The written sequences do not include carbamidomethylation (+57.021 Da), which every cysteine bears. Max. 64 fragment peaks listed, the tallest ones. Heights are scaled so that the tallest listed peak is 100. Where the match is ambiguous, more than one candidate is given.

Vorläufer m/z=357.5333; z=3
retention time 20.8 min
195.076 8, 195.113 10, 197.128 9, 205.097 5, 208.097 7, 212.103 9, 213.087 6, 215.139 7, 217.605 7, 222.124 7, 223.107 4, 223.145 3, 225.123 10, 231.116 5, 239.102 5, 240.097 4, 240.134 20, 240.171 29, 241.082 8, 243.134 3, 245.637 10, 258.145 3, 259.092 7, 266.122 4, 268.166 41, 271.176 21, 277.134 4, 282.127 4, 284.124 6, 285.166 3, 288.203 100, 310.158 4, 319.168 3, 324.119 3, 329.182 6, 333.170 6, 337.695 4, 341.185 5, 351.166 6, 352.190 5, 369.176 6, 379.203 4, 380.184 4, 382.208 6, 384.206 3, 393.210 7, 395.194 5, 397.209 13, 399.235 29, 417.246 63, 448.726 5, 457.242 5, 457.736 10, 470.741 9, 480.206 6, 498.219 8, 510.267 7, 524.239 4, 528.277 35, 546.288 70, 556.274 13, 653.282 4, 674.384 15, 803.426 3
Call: [+26.0157]-LQEKEELR
Confidence: highly likely, 90%
Monoisotopic mass: 1069.5768 Da
Precursor error: +1.2 ppm
Cleavages seen: 5 of 7
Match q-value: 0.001
Order not fixed by the main ion series: L1-Q2, L7-R8
Identified fragments: int(EL-CO) = 215.14, int(EL-H2O) = 225.12, int(EK-H2O) = 240.13, a2 = 240.17, int(EE-H2O) = 241.08, int(EL) = 243.13, int(EK) = 258.15, int(EE) = 259.09, b2 = 268.17, y2-NH3 = 271.18, y2 = 288.20, y5-NH3++ = 329.18, y5++ = 337.70, b3-NH3 = 380.18, y6-H2O++ = 393.21, b3 = 397.21, y3-H2O = 399.24, y3 = 417.25, y7-H2O++ = 457.24, y7-NH3++ = 457.74, y4-H2O = 528.28, y4 = 546.29, y5 = 674.38, y6 = 803.43

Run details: Enzyme: trypsin. These are HCD spectra acquired on Q Exactive.